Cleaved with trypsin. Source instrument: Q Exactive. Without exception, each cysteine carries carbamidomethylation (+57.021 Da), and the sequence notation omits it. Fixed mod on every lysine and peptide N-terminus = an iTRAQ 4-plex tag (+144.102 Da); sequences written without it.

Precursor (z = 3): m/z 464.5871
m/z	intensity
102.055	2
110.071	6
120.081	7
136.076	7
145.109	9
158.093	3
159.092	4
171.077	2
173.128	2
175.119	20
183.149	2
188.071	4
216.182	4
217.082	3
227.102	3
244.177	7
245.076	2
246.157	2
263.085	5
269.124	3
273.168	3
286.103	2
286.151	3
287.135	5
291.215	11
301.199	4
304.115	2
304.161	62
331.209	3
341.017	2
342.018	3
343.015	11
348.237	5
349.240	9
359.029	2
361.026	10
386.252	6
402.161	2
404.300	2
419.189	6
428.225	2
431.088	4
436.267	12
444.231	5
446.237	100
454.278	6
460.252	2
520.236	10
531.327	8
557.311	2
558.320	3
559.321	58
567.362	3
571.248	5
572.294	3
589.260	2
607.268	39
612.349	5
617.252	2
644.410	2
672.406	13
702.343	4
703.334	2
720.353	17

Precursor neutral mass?
Neutral mass: 1390.739 Da; formula: (m/z − 1.00728) × 3.

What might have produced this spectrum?
1. VSDLLLSTDER 0.99

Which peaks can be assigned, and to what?
446.237 (b3), 304.161 (y2), 559.321 (b4), 607.268 (y5), 175.119 (y1), 720.353 (y6), 672.406 (b5), 520.236 (y4), 145.109 (tag ion), 531.327 (a4), 244.177 (b1), 419.189 (y3), 287.135 (y2-NH3), 216.182 (a1), 702.343 (y6-H2O), 158.093 (y1-NH3), 286.151 (y2-H2O), 217.082 (TD internal), 331.209 (b2), 245.076 (DE internal), 644.410 (a5), 589.260 (y5-H2O), 286.103 (STD-H2O internal), 402.161 (y3-NH3), 102.055 (E immonium), 304.115 (STD internal), 428.225 (b3-H2O)

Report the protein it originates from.
Fatty acid synthase (Fasn, P19096), residues 534 to 544.

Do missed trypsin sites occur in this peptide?
It has none.

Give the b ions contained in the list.
b1, b2, b3, b4 and b5.